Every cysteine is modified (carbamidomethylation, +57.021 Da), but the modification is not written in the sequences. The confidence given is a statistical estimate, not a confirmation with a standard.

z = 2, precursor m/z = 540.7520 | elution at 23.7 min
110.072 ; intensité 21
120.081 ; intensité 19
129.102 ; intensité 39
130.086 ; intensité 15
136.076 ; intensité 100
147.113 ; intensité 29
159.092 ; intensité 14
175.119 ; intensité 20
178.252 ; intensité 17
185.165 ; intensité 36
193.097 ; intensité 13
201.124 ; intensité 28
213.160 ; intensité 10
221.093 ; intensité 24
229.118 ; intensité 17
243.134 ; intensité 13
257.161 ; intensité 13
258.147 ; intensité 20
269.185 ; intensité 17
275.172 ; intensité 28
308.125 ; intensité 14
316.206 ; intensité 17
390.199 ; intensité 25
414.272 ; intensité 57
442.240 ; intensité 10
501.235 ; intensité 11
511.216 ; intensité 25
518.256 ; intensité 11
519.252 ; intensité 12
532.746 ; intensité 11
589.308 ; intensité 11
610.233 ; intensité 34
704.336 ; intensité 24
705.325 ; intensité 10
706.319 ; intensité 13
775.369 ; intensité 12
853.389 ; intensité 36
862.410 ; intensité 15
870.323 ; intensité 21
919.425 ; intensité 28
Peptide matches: {"VEFADNETR": 0.90}
Mods: none; Monoisotopic mass: 1079.4884 Da; Intensity explained: 13%; Backbone bonds with an ion: 4 of 8; Protein match: DUF4352 domain-containing protein (Moth_0486, Q2RL73); Position in protein: 173-181; Organism: Moorella thermoacetica; Neutral mass: 1079.489 Da
Peak annotations: 120.08 is imm. F | 175.12 is y1 | 201.12 is a2 | 229.12 is b2 | 501.24 is y4-H2O | 519.25 is y4 | 705.33 is y6

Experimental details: The sample derives from Moorella thermoacetica ATCC 39073. Proteomics of the Moorella thermoacetica-CdS photosynthetic biohybrid system, aiming to clarify electron transport, CO2 fixation and energy production. Recorded for this sample: strain: ATCC 39073. Proteolytic enzyme: trypsin. Recorded with HCD fragmentation (instrument: Orbitrap Fusion Lumos).